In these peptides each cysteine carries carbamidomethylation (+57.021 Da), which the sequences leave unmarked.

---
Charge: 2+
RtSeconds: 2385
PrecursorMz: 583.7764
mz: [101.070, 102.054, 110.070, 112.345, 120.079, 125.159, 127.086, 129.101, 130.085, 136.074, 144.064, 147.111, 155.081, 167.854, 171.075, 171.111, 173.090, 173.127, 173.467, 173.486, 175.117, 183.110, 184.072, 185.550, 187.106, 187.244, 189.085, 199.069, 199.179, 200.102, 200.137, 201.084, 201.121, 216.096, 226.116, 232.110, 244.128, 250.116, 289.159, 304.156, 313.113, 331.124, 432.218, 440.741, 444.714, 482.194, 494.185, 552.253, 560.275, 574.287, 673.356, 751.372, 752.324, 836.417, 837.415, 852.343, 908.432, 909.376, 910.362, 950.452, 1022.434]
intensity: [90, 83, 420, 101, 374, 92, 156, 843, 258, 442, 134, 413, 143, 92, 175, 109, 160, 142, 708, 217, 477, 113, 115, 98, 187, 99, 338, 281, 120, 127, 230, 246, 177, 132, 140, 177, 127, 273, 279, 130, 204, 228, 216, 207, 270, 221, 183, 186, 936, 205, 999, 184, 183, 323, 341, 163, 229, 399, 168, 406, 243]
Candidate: DTNYLQQER
Estimated confidence: secure, 99%
Lower-ranked matches: -
Modified residues: none
Molecular formula: C48H75N15O19
Backbone bonds with an ion: 7 of 8
Order not shown by the fragments: D1-T2
Fragment assignments:
immonium Q	101.070
immonium E	102.054
immonium Y	136.074
y(1)	175.117
a(2)	189.085
b(2)-H2O	199.069
y(2)	304.156
b(3)-H2O	313.113
b(3)	331.124
y(3)	432.218
b(4)	494.185
y(4)	560.275
y(5)	673.356
y(6)	836.417
y(6) iso1	837.415
y(7)	950.452

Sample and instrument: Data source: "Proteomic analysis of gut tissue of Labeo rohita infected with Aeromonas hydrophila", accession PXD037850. The sample analysed here came from Labeo rohita. Conditions of this sample: material: intestine tissue; treatment: vehicle (PBS injection); time: 48 hours post infection. Digestion protease: trypsin. Acquisition details: instrument Orbitrap Fusion, fragmentation HCD.